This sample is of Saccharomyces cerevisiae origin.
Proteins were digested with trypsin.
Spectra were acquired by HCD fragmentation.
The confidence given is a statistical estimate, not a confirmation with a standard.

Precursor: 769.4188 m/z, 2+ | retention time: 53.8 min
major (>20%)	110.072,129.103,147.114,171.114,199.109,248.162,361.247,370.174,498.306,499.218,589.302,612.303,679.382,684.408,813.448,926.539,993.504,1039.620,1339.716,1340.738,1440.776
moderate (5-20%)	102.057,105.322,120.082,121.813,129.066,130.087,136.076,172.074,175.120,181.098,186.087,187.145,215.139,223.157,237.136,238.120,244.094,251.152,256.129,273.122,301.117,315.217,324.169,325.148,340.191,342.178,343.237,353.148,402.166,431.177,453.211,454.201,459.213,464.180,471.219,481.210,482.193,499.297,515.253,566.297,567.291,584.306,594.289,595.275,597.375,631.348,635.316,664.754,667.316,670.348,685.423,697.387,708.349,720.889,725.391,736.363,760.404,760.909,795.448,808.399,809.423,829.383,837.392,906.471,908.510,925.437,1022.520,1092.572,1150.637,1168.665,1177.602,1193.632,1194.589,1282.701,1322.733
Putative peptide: PTGNEIIESVHLTK (99%)
PTMs: none
Formula: C67H112N18O23
Calculated monoisotopic mass: 1536.8148 Da
Precursor mass error: +5.4 ppm
Explained intensity: 71%
Bond coverage: 13 of 13
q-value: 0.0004
Organism: Saccharomyces cerevisiae
Neutral mass: 1536.823 Da
Termini: one end was not made by the enzyme
Labelled peaks:
* 102.057 = imm. E
* 110.072 = imm. H
* 129.103 = y1-H2O
* 130.087 = y1-NH3
* 147.114 = y1
* 171.114 = a2
* 172.074 = int(GN)
* 181.098 = b2-H2O
* 187.145 = int(LT-CO)
* 199.109 = b2
* 215.139 = int(LT)
* 223.157 = int(HL-CO)
* 237.136 = int(VH)
* 238.120 = b3-H2O
* 244.094 = int(NE)
* 248.162 = y2
* 251.152 = int(HL)
* 256.129 = b3
* 273.122 = int(TGN)
* 301.117 = int(GNE)
* 324.169 = int(SVH)
* 342.178 = a4
* 343.237 = y3-H2O
* 353.148 = b4-NH3
* 361.247 = y3
* 370.174 = b4
* 402.166 = int(TGNE)
* 453.211 = int(ESVH)
* 471.219 = a5
* 481.210 = b5-H2O
* 482.193 = b5-NH3
* 498.306 = y4
* 499.218 = b5
* 584.306 = a6
* 589.302 = b11^2
* 594.289 = b6-H2O
* 595.275 = b6-NH3
* 597.375 = y5
* 612.303 = b6
* 684.408 = y6
* 697.387 = a7
* 720.889 = y13^2
* 725.391 = b7
* 760.909 = p-NH3^2
* 795.448 = y7-H2O
* 813.448 = y7
* 926.539 = y8
* 1022.520 = b10-H2O
* 1039.620 = y9
* 1168.665 = y10
* 1177.602 = b11
* 1282.701 = y11
* 1440.776 = y13